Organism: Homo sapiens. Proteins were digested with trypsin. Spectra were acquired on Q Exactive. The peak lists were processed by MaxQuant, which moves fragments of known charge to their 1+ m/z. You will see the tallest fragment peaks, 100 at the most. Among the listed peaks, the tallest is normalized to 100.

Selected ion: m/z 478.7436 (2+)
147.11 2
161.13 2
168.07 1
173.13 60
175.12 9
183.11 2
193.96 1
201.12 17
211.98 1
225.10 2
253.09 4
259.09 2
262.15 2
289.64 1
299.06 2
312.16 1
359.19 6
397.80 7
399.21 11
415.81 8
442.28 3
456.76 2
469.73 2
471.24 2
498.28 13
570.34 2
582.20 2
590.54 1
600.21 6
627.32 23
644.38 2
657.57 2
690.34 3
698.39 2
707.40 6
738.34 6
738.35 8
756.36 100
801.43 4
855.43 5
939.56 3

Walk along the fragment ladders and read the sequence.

The precursor has m/z 478.7436 and charge 2+, which gives a neutral mass of 955.473 Da.

y-ion series, C-terminus onward, starting at 19.018 (water plus a proton):
y1 175.12: +156.10 = R
y2 262.15: +87.03 = S
y3 399.21: +137.06 = H
y4 498.28: +99.07 = V
y5 627.32: +129.04 = E
y6 756.36: +129.04 = E
y7 855.43: +99.07 = V
Interval from the last y ion to the full peptide (MH+): 101.05 = T

Answer: the peptide is TVEEVHSR, with calculated mass 955.472 Da.

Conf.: firm, 99%
Identified fragments:
756.36 → y6
173.13 → a2
627.32 → y5
201.12 → b2
498.28 → y4
399.21 → y3
175.12 → y1
738.35 → y6-H2O
855.43 → y7
469.73 → prec-H2O++
225.10 → int. HS
262.15 → y2
183.11 → b2-H2O
259.09 → int. EE